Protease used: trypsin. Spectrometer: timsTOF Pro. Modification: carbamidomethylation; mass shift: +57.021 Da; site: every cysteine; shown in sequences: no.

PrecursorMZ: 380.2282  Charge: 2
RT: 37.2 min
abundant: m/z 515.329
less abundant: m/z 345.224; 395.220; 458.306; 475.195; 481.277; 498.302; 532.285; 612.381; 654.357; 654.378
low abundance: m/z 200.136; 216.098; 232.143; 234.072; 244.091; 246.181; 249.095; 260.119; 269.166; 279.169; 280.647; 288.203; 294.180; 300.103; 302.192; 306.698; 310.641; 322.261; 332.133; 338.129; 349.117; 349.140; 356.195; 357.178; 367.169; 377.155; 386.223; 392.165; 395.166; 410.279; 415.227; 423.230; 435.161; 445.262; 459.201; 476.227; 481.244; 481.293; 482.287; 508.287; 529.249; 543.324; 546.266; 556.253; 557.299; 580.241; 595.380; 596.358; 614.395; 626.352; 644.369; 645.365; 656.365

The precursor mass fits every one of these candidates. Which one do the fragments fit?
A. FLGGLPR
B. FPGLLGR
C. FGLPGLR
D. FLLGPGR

The answer is B, FPGLLGR. Matched b and y ions per candidate: 2 for A, 7 for B, 5 for C and 3 for D.

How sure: confident
Ions assigned:
ion	m/z
y2	232.143
y6(2+)	306.698
y3	345.224
b4	415.227
y4	458.306
y5-NH3	498.302
y5	515.329
y6	612.381